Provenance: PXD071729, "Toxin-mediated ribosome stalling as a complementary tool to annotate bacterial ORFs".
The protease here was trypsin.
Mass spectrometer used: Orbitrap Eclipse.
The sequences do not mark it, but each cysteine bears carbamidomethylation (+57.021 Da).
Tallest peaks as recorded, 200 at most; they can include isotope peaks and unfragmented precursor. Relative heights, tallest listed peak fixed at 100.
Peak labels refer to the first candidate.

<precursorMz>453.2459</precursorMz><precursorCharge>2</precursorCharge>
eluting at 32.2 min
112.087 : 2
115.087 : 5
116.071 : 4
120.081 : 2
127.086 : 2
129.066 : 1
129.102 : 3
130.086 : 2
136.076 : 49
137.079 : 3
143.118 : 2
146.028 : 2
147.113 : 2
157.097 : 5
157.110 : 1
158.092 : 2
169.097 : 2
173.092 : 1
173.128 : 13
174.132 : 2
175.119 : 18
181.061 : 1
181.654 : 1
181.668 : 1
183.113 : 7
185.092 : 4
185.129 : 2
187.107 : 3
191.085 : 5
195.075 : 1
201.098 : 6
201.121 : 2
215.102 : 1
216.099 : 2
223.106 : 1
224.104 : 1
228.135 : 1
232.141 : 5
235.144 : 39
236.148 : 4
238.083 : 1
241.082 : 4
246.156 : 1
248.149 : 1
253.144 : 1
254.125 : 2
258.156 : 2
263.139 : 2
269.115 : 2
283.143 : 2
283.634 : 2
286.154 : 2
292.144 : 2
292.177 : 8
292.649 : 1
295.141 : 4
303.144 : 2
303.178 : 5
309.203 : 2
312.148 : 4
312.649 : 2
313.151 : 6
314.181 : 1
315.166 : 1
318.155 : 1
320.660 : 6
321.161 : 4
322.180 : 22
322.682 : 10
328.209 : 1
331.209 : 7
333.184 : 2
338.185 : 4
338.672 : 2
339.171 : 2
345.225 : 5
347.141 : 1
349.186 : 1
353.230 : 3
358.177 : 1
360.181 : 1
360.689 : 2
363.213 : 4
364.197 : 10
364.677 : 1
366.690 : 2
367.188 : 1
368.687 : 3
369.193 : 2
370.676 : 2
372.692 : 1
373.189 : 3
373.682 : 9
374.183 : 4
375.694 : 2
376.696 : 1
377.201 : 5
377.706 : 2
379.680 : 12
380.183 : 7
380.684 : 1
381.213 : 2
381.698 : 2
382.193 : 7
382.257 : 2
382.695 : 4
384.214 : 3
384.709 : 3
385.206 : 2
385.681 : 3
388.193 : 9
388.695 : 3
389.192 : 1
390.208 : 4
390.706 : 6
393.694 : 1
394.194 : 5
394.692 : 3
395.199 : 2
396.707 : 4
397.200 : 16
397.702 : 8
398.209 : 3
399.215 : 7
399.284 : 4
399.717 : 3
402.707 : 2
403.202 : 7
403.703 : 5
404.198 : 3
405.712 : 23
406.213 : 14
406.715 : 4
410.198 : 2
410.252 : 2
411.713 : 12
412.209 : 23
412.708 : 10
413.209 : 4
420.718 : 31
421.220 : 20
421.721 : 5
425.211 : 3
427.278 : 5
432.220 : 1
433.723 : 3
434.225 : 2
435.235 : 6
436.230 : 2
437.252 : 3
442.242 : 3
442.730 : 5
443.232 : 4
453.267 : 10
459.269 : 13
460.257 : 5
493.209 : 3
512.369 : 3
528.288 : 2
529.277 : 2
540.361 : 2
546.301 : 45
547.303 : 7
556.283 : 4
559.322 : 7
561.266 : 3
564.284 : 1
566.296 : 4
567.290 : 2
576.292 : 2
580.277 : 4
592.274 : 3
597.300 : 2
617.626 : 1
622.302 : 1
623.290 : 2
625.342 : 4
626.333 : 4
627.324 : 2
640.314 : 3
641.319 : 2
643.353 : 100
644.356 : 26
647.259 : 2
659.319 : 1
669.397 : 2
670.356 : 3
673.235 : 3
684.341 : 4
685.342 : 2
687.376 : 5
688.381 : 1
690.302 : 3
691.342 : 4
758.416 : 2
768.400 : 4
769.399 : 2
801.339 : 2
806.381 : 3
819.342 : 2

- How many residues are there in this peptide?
  Number of residues: 8.

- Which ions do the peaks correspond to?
  immonium R-NH3: 112.09
int(VG-CO): 129.10
immonium Y: 136.08
immonium Y M+1: 137.08
int(VG): 157.10
y1-H2O+: 157.11
y1-NH3+: 158.09
y1+: 175.12
int(PS): 185.09
int(SQ): 216.10
int(QV): 228.14
y2+: 232.14
a2+: 235.14
a2+ M+1: 236.15
b2+: 263.14
int(PSQ-H2O): 295.14
int(PSQ): 313.15
y3-NH3+: 314.18
int(SQV): 315.17
y6++: 322.18
y6++ M+1: 322.68
y3+: 331.21
y4-NH3+: 442.24
y4+: 459.27
y5-H2O+: 528.29
y5-NH3+: 529.28
y5+: 546.30
y5+ M+1: 547.30
y6-H2O+: 625.34
y6+: 643.35
y6+ M+1: 644.36

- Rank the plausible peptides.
  VYPSQVGR [firm]